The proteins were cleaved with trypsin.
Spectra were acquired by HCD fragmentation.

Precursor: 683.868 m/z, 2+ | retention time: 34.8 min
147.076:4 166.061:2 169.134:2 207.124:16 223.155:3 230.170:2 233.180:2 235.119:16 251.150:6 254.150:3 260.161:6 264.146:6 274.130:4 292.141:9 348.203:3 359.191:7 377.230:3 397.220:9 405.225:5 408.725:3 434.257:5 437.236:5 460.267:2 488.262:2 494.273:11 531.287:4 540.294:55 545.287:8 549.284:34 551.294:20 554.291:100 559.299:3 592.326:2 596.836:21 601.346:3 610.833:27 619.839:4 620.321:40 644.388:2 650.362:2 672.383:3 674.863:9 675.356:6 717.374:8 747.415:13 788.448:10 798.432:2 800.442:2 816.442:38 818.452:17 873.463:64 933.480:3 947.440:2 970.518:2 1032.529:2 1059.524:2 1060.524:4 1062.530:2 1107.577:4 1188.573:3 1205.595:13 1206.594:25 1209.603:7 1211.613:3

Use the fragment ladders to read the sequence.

The precursor has m/z 683.868 and charge 2+, which gives a neutral mass of 1365.721 Da.

y ions in order from the C-terminus, measured from water plus a proton (19.018):
y1 147.076: +128.058 = Q
y2 260.161: +113.085 = L/I
y3 397.220: +137.059 = H
y4 494.273: +97.053 = P
y5 551.294: +57.021 = G
y6 650.362: +99.068 = V
y7 747.415: +97.053 = P
y8 818.452: +71.037 = A
y9 933.480: +115.028 = D
How far from the last y ion to MH+? 433.25 = E with the terminal +304.21

For the b series, read from the N-terminus and start from a proton (1.007):
b1 434.257: +433.250 = E with the terminal +304.21
b2 549.284: +115.027 = D
b3 620.321: +71.037 = A
b4 717.374: +97.053 = P
b5 816.442: +99.068 = V
b6 873.463: +57.021 = G
b7 970.518: +97.055 = P
b8 1107.577: +137.059 = H
From the last b ion to the whole peptide (MH+ - H2O): 241.14 = perhaps L/I + Q (order unknown)

Matched to [TMTpro]-EDAPVGPHLQ, 1365.721 Da calc. The ladders do not distinguish L from I.

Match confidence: very high, 99%
Peak identities: y1 (147.076), internal-PH-28 (207.124), internal-HL-28 (223.155), internal-PH (235.119), internal-HL (251.150), internal-PVG (254.150), y2 (260.161), internal-GPH (292.141), internal-PHL (348.203), y3 (397.220), internal-GPHL (405.225), b1 (434.257), internal-PVGPH (488.262), y4 (494.273), b8-18^2 (545.287), b2 (549.284), y5 (551.294), b8^2 (554.291), a3 (592.326), internal-PVGPHL (601.346), b9^2 (610.833), b3 (620.321), y6 (650.362), prec-18^2 (674.863), prec-17^2 (675.356), b4 (717.374), y7 (747.415), a5 (788.448), b5-18 (798.432), b5 (816.442), y8 (818.452), b6 (873.463), y9 (933.480), b7 (970.518), b8 (1107.577)